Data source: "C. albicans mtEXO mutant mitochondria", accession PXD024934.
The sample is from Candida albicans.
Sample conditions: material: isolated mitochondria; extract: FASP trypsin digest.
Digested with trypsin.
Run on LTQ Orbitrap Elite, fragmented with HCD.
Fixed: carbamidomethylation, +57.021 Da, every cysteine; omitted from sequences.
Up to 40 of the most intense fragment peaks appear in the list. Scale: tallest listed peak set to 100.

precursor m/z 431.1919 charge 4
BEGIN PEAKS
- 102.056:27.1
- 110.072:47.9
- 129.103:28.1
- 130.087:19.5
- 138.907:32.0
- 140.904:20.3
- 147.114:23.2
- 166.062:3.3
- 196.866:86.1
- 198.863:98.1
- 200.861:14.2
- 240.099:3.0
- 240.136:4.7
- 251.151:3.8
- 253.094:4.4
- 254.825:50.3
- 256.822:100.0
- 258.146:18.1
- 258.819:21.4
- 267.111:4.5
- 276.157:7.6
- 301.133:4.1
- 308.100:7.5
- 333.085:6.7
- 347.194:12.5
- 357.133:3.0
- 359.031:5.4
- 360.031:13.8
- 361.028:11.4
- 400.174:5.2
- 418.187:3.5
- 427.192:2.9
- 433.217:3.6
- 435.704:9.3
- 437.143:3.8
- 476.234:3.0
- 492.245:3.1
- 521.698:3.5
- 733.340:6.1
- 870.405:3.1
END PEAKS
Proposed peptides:
1. NDHENEIHEQEAEK | 99%
PTMs: none; Elemental formula: C69H104N22O30; Calculated monoisotopic mass: 1720.7289 Da; Precursor error: +5.6 ppm; Backbone bonds with an ion: 7 of 13; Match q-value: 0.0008; Measured neutral mass: 1720.738 Da; Order not fixed by the main ion series: N1-E6, E9-Q10
Fragment annotation: imm E (102.06), imm H (110.07), y1-H2O (129.10), y1-NH3 (130.09), y1 (147.11), y2-H2O (258.15), y2 (276.16), y3 (347.19), y7-NH3²⁺ (427.19), y7²⁺ (435.70), y4 (476.23), y8²⁺ (492.25), y6 (733.34), y7 (870.41)